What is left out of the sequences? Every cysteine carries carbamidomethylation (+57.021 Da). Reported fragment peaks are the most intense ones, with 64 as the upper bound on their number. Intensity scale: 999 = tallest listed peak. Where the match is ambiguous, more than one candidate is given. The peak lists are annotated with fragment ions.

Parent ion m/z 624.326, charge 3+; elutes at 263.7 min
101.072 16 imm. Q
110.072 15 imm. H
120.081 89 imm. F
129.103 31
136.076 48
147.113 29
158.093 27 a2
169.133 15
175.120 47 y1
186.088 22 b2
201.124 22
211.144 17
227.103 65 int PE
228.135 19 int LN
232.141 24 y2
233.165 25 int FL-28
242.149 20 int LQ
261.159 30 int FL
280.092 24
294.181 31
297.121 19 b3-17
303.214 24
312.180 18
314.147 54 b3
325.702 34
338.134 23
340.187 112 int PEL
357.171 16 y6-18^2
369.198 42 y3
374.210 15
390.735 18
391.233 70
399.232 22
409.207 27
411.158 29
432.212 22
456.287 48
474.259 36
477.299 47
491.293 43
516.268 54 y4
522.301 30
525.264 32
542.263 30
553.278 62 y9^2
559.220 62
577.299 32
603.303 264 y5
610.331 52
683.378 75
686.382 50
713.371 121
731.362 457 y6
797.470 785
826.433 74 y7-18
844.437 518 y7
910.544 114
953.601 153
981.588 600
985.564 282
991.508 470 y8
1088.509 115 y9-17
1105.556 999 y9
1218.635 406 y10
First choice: NAQPELLNFLQSFHGR
Certainty: confident
Also possible: none
Molecular formula: C84H127N25O24
Calculated monoisotopic mass: 1869.9486 Da
Share of listed intensity explained: 57%
Bonds covered: 12 of 15
Species: Toxoplasma gondii
Measured neutral mass: 1869.956 Da

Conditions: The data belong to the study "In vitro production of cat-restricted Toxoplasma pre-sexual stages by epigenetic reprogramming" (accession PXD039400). The study's record names Homo sapiens and Toxoplasma gondii RH. Sample details: strain: RH AP2XII-1 mAID / AP2XI-2 mAID; material: infected human foreskin fibroblast cells; genotype: AP2XII-1 and AP2XI-2 conditional double knockdown (auxin-inducible degron); treatment: indole-3-acetic acid (AP2 depletion); time: 48 h; medium: DMEM with 10% fetal bovine serum. Proteins were proteolysed with trypsin. Acquisition instrument: Q Exactive HF.